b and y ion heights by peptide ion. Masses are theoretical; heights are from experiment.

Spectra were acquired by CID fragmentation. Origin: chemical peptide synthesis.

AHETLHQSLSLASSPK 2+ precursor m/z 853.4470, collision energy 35
244.166,3 <y2> / 331.198,6 <y3> / 338.146,14 <b3> / 418.230,8 <y4> / 439.194,10 <b4> /
489.267,12 <y5> / 509.259,2 <b9^2+> / 552.278,25 <b5> / 577.812,6 <y11^2+> / 602.351,7 <y6> /
609.317,5 <b11^2+> / 644.836,12 <b12^2+> / 684.878,5 <y13^2+> / 688.352,3 <b13^2+> / 689.383,49 <y7> /
731.868,8 <b14^2+> / 749.399,48 <y14^2+> / 780.394,2 <b15^2+> / 802.467,12 <y8> / 817.395,47 <b7> /
889.499,50 <y9> / 904.427,7 <b8> / 1017.557,72 <y10> / 1104.543,5 <b10> / 1154.616,100 <y11> /
1217.627,10 <b11> / 1267.700,22 <y12> / 1288.664,20 <b12> / 1368.748,38 <y13> / 1375.696,7 <b13> /
1462.729,12 <b14> / 1497.791,17 <y14>

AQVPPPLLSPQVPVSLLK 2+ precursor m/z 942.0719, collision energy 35
656.434,2 <y6> / 792.990,100 <y15^2+> / 816.498,3 <b8> / 842.524,7 <y16^2+> / 903.530,2 <b9> /
980.614,2 <y9> / 1067.646,3 <y10> / 1227.710,2 <b12> / 1487.920,1 <y14> / 1584.972,2 <y15>

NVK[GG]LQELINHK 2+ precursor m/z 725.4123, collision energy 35
284.172,5 <y2> / 312.695,1 <y5^2+> / 377.216,3 <y6^2+> / 398.215,17 <y3> / 456.257,27 <b3> /
511.299,24 <y4> / 526.809,3 <b8^2+> / 569.341,14 <b4> / 583.830,1 <b9^2+> / 618.857,100 <y9^2+> /
624.383,24 <y5> / 652.359,9 <b10^2+> / 668.391,48 <y10^2+> / 697.399,39 <b5> / 753.425,25 <y6> /
826.442,7 <b6> / 881.484,35 <y7> / 939.526,8 <b7> / 994.568,59 <y8> / 1052.610,15 <b8> /
1166.653,6 <b9> / 1236.706,15 <y9> / 1303.712,5 <b10>

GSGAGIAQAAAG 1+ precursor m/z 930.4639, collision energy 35
417.209,3 <y5> / 443.225,1 <b6> / 488.246,6 <y6> / 514.262,4 <b7> / 601.330,1 <y7> /
642.321,9 <b8> / 658.352,3 <y8> / 713.358,26 <b9> / 729.389,1 <y9> / 784.395,54 <b10> /
786.410,9 <y10> / 855.432,100 <b11>

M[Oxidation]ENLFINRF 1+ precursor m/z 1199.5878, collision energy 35
436.230,2 <y3> / 504.212,3 <b4> / 549.314,1 <y4> / 651.281,2 <b5> / 696.383,6 <y5> /
764.365,3 <b6> / 809.467,8 <y6> / 923.510,100 <y7> / 1034.509,15 <b8> / 1052.552,31 <y8>

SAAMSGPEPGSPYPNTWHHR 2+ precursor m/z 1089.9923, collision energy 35
312.178,2 <y2> / 448.186,1 <b5> / 449.237,11 <y3> / 635.316,8 <y4> / 724.845,26 <y12^2+> /
731.303,11 <b8> / 736.364,7 <y5> / 828.356,2 <b9> / 837.892,17 <y14^2+> / 850.407,4 <y6> /
866.403,26 <y15^2+> / 885.377,3 <b10> / 909.919,24 <y16^2+> / 947.459,64 <y7> / 972.409,12 <b11> /
975.439,19 <y17^2+> / 1002.937,1 <b19^2+> / 1010.958,17 <y18^2+> / 1046.476,3 <y19^2+> / 1110.523,4 <y8> /
1207.576,61 <y9> / 1232.525,17 <b13> / 1294.608,11 <y10> / 1329.578,1 <b14> / 1351.629,4 <y11> /
1443.621,1 <b15> / 1448.682,100 <y12> / 1544.669,2 <b16> / 1577.724,2 <y13> / 1674.777,6 <y14> /
1730.748,3 <b17> / 1731.799,8 <y15> / 1818.831,6 <y16> / 1867.807,13 <b18>